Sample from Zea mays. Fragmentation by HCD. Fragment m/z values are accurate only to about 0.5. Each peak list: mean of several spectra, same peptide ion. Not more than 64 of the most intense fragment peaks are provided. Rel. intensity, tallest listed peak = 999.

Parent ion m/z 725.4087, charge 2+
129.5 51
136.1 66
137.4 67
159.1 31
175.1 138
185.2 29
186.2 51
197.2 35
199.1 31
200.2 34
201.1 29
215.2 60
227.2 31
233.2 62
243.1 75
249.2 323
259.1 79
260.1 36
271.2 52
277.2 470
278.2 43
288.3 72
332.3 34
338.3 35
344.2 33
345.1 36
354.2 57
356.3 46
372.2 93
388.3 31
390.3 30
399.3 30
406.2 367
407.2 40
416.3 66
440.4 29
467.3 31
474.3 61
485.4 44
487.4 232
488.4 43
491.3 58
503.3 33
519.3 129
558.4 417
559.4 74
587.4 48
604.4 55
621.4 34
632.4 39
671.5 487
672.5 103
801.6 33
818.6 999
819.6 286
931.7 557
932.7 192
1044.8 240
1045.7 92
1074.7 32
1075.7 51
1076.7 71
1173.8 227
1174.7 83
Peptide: FEELLFLAAQLR
How sure: 99%
Not ruled out: none found
Modifications: none
Matched intensity: 80%
Cleavages seen: 10 of 11
Residues whose order the peaks leave open: F1-E2
Marked peaks: y1 (175.1) | y2 (288.3) | y3 (416.3) | y4 (487.4) | y5 (558.4) | y6 (671.5) | y7 (818.6) | y8 (931.7) | y9 (1044.8) | y10 (1173.8) | y10 2+ (587.4) | b2 (277.2) | b3 (406.2) | b4 (519.3) | b5 (632.4) | y2-NH3 (271.2) | y3-NH3 (399.3) | b2-H2O (259.1) | b3-H2O (388.3) | a2 (249.2) | a4 (491.3) | a5 (604.4) | b3 iso1 (407.2) | y4 iso1 (488.4) | y5 iso1 (559.4) | y6 iso1 (672.5) | y7 iso1 (819.6) | y8 iso1 (932.7) | y9 iso1 (1045.7) | y10 iso1 (1174.7)